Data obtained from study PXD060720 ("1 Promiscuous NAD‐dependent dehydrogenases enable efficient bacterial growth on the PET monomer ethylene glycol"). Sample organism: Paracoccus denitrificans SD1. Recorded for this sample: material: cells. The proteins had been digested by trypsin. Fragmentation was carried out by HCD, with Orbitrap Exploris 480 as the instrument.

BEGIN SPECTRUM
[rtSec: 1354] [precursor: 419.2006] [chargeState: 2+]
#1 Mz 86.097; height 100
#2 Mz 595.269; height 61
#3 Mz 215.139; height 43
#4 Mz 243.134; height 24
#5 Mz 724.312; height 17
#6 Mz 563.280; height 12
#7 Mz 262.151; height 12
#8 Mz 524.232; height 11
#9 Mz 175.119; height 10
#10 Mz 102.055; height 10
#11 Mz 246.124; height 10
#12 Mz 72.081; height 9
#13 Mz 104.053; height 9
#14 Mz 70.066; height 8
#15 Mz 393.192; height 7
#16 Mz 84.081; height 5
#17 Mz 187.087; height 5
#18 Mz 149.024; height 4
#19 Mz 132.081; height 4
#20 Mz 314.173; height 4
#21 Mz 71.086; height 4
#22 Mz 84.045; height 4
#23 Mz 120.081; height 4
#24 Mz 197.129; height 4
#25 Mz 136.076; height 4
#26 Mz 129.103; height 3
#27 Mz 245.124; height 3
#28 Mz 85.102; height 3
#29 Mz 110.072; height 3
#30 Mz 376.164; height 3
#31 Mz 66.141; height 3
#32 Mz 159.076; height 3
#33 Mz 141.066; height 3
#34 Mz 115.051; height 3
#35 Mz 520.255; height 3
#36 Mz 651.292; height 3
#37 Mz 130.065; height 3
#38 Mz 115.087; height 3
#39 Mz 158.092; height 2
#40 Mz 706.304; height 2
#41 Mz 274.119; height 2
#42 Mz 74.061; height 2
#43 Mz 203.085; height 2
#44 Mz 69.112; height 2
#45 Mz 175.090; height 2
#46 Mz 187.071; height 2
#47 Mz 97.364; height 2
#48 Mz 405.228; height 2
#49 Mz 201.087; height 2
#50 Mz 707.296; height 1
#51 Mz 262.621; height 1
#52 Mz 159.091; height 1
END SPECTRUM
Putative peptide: LEAMMSR - near certain, 99%
Molecular formula: C33H60N10O11S2; Precursor mass error: -2.1 ppm; Explained intensity: 73%; From protein: 3-deoxy-manno-octulosonate cytidylyltransferase (Pden_2299, A1B4E6); Protein's organism: Paracoccus denitrificans; Residues the ladder does not order: none
Interpreted peaks: 175.119: y1, 262.151: y2, 393.192: y3, 524.232: y4, 262.621: y4^2, 595.269: y5, 724.312: y6, 243.134: b2, 314.173: b3, 158.092: y1-NH3, 245.124: y2-NH3, 376.164: y3-NH3, 706.304: y6-H2O, 215.139: a2, 175.090: AM-CO internal, 201.087: EA internal, 203.085: AM internal, 84.045: imm E-H2O, 86.097: imm L/I, 102.055: imm E, 104.053: imm M